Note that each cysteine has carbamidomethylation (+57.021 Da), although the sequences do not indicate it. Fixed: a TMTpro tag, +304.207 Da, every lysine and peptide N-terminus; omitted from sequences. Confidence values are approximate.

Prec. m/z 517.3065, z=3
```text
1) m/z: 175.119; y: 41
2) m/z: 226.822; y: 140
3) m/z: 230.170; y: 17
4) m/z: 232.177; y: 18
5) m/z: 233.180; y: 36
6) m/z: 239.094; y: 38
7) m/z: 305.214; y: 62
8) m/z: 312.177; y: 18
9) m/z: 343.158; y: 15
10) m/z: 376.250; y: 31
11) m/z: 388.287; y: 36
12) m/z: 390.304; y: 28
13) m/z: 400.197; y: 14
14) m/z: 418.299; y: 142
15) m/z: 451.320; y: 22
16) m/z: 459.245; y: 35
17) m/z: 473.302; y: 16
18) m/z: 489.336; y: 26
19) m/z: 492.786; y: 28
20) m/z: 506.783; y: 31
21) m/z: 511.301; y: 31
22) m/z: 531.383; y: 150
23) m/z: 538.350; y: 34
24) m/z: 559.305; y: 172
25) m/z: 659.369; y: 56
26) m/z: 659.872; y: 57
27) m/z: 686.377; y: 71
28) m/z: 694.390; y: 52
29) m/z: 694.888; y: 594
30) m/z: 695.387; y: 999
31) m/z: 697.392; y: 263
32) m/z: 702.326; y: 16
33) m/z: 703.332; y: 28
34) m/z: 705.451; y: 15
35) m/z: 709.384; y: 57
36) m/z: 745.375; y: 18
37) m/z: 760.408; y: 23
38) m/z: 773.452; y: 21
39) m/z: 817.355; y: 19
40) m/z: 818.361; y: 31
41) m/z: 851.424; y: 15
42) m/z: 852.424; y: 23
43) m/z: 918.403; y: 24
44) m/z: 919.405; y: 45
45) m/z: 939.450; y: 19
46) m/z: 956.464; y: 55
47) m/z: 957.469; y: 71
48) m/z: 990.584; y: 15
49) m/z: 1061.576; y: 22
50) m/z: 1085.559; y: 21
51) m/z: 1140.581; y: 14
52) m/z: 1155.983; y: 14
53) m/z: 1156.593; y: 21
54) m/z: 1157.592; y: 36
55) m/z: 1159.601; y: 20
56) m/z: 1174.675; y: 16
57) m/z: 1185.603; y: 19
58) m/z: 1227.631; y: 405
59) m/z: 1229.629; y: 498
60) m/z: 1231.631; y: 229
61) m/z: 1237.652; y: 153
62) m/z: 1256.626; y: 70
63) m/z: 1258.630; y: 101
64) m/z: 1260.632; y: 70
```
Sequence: no confident match

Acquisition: Protease: trypsin. Note that the instrument was Orbitrap Fusion Lumos.